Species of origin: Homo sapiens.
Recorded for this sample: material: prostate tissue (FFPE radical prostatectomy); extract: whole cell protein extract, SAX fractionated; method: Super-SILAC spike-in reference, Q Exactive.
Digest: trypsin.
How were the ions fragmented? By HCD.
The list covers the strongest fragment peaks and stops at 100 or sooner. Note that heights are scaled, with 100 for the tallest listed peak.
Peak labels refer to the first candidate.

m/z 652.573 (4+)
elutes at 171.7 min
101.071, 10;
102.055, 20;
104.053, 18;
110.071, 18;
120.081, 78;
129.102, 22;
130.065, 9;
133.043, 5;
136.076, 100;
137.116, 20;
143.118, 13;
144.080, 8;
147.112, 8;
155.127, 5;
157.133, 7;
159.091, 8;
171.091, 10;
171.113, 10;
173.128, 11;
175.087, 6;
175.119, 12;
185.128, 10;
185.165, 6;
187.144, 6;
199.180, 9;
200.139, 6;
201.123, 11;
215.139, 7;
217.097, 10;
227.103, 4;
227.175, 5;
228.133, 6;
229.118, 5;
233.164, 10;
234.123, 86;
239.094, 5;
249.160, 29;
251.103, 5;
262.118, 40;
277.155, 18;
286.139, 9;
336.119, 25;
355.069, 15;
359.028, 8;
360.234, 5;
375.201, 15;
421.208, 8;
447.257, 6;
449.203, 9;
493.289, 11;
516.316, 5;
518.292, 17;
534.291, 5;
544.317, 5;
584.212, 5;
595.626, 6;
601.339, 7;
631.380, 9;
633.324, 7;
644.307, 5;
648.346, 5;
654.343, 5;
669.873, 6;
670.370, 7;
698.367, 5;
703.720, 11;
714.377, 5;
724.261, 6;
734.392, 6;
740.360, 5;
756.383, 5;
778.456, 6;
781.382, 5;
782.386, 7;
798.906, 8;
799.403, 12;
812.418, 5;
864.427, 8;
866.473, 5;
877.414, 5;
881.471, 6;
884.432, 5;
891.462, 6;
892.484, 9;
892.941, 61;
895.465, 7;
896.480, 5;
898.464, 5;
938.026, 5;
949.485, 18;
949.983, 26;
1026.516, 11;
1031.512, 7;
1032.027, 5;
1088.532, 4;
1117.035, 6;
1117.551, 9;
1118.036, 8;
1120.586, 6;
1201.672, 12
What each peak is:
ion	m/z
imm Q	101.071
imm E	102.055
imm M	104.053
imm H	110.071
imm F	120.081
imm Y	136.076
int. IG-CO	143.118
int. IG	171.113
y(1)	175.119
int. PE	227.103
a(2)	234.123
int. YI-CO	249.160
b(2)	262.118
int. YI	277.155
int. IGD	286.139
int. GDY	336.119
y(3)	360.234
b(3)	375.201
int. IGDY	449.203
y(15)^3+	595.626
y(10)^2+	601.339
y(16)^3+	633.324
y(11)^2+	669.873
y(11)^2+ isotope	670.370
y(12)^2+	734.392
y(13)^2+	798.906
y(13)^2+ isotope	799.403
y(14)^2+	864.427
y(15)-NH3^2+	884.432
y(15)^2+	892.941
y(16)^2+	949.485
y(16)^2+ isotope	949.983
y(18)^2+	1088.532
y(19)^2+	1117.035
y(10)	1201.672
Rank 1: NFIGDYIGMEEHPELQQFVGKR [99%]
Chemical formula: C117H175N31O35S
Theoretical neutral mass: 2606.2588 Da
Intensity explained: 60%
Bond coverage: 12 of 21
Protein match: Unconventional myosin-Ie (MYO1E, Q12965)
Organism: Homo sapiens
Observed mass: 2606.263 Da
Order taken from the database: N1-F2, D5-Y6, P13-V19, G20-K21